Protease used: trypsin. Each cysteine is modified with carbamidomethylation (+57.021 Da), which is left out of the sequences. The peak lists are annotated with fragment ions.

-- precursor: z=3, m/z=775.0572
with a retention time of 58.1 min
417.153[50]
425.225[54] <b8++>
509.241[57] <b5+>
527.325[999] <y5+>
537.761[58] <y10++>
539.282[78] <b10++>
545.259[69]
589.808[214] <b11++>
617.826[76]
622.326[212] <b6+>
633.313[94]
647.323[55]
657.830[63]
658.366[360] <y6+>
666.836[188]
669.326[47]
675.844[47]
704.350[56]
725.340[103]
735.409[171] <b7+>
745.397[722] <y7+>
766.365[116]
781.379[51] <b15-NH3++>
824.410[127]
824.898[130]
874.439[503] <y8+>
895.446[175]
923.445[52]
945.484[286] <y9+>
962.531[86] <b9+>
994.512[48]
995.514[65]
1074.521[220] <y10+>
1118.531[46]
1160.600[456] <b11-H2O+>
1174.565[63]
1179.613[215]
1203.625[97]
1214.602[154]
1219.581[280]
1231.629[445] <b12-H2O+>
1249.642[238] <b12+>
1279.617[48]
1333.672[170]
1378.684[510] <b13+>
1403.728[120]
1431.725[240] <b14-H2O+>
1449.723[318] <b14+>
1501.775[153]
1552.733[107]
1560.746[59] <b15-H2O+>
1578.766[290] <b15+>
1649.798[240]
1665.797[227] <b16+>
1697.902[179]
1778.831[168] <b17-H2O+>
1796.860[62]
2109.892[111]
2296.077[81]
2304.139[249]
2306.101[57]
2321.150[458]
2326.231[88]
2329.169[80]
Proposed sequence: VSHANILNIDTAEAESMPGVVR
Assignment confidence: 0.99
Runners-up: nothing close
Formula: C98H163N29O34S | Bond coverage: 13 of 21 | Precursor neutral mass: 2322.150 Da